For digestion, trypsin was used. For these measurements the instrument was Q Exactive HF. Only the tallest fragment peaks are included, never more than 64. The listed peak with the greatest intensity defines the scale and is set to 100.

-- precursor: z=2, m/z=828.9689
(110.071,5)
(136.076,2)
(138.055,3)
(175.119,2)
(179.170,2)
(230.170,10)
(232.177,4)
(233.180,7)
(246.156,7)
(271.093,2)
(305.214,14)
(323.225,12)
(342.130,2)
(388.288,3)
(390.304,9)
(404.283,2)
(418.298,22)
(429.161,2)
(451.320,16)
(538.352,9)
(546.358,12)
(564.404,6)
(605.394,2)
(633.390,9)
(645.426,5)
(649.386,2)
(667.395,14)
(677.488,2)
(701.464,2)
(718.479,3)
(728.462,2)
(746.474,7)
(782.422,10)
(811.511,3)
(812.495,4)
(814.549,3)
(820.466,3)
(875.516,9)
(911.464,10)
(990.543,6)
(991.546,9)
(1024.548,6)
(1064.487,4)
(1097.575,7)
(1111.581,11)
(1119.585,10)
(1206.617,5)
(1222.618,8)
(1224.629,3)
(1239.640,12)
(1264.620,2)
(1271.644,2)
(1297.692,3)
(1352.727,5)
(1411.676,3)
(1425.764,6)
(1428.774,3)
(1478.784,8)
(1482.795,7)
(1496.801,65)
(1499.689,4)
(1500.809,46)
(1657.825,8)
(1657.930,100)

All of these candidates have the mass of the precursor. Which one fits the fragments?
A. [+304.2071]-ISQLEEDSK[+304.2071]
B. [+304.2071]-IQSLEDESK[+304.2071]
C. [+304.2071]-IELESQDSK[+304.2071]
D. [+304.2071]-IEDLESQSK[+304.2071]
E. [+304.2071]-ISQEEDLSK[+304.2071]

B

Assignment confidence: very strong
Peak identities:
  451.320 y(1)+
  538.352 y(2)+
  667.395 y(3)+
  782.422 y(4)+
  911.464 y(5)+
  1024.548 y(6)+
  1111.581 y(7)+
  1239.640 y(8)+
  418.298 b(1)+
  546.358 b(2)+
  633.390 b(3)+
  746.474 b(4)+
  875.516 b(5)+
  990.543 b(6)+
  1119.585 b(7)+
  1206.617 b(8)+
  649.386 y(3)-H2O+
  1222.618 y(8)-NH3+
  728.462 b(4)-H2O+
  390.304 a(1)+
  605.394 a(3)+
  718.479 a(4)+
  305.214 cleaved tag